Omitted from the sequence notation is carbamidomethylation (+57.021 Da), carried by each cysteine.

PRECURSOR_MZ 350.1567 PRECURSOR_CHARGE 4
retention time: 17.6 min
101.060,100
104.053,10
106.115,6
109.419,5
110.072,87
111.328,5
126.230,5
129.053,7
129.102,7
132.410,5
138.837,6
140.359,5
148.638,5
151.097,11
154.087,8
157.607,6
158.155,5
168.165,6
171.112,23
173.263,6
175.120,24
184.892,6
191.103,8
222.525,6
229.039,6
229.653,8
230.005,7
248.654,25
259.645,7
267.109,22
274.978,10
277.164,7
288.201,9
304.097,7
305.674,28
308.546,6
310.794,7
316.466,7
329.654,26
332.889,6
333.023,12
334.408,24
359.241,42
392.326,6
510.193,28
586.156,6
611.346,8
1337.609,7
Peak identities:
imm M: 104.053
imm H: 110.072
y1: 175.120
y4++: 248.654
b2: 267.109
y5++: 277.164
y2: 288.201
GDM internal: 304.097
y6++: 305.674
y3: 359.241
b5: 510.193
Top candidate: HEAGDMM[Oxidation]GGHAIR
Confidence in the match: 55%
Alternative assignments: HEAGDM[Oxidation]MGGHAIR [40%]
The doubt is over which residue is modified.
Protein match: Cathepsin B (Ctsb, P10605)
Protein positions: 269-281

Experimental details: The study's record names Homo sapiens and Mus musculus. The study develops an improved cisterna magna sampling method that yields larger volumes of blood-free cerebrospinal fluid from individual mice. Mouse CSF from wild-type mice at 3, 6 and 12 months, including repeated sampling of the same mice, was profiled by label-free proteomics and compared with human CSF from subjects without neurological disease. Experimental condition: material: cerebrospinal fluid. Enzyme: trypsin. Recorded with HCD fragmentation (instrument: Q Exactive).